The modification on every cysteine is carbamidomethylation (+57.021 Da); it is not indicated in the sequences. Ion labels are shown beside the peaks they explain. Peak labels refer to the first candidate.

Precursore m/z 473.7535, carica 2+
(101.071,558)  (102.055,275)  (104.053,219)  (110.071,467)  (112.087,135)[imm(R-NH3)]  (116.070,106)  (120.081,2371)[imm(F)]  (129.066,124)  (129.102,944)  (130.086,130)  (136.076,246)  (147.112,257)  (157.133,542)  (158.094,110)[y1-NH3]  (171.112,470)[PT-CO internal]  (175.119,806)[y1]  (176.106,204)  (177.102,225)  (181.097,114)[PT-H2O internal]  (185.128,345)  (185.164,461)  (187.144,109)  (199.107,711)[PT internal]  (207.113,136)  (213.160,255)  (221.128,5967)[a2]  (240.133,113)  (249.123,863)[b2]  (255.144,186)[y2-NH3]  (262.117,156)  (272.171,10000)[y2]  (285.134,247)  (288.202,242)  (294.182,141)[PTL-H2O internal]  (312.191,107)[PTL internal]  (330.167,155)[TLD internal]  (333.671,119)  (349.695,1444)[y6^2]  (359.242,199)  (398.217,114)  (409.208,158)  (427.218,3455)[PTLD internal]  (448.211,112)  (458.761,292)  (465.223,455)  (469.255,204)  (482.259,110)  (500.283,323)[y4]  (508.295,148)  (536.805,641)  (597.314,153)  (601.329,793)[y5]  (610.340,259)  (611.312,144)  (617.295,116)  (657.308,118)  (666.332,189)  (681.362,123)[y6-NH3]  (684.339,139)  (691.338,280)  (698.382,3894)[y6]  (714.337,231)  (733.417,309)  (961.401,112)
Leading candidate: TFPTLDPR, 0.98
Chemical formula: C43H67N11O13; Monoisotopic mass: 945.4920 Da; Error: +0.5 ppm; Bond coverage: 5 of 7; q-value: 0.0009; Precursor neutral mass: 945.492 Da; Order not shown by the fragments: T1-F2, L5-D6

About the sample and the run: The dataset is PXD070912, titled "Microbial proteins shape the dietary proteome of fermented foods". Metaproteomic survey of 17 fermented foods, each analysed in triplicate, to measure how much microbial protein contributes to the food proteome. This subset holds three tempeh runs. Experimental condition: material: tempeh; extract: SDS lysate, S-Trap tryptic peptides. Proteolytic enzyme: trypsin. Fragmentation: HCD; instrument: Orbitrap Exploris 480.